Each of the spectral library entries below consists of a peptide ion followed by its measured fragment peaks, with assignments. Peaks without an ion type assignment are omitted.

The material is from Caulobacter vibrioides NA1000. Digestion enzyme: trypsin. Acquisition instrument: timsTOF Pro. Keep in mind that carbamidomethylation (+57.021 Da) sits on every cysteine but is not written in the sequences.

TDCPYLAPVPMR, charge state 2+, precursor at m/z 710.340
[349.121,59] <a3>
[377.110,211] <b3>
[403.207,220] <y3>
[421.155,36] <int. CPY>
[445.245,44] <int. PYLA>
[593.794,50] <y10-17(2+)>
[599.332,999] <y5>
[602.302,211] <y10(2+)>
[609.228,84] <a5>
[637.223,66] <b5>
[670.373,546] <y6>
[701.836,69] <prec-17(2+)>
[722.310,48] <a6>
[750.308,182] <b6>
[783.456,627] <y7>
[821.353,43] <b7>
[946.508,187] <y8>
[1017.467,32] <b9>
[1043.565,315] <y9>
Certainty: almost certain

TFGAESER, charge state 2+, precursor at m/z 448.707
[221.125,47] <a2>
[249.124,13] <b2>
[306.142,47] <b3>
[374.164,15] <y3-17>
[391.193,72] <y3>
[520.232,91] <y4>
[591.270,98] <y5>
[630.274,31] <y6-18>
[648.293,999] <y6>
[795.360,99] <y7>
Certainty: almost certain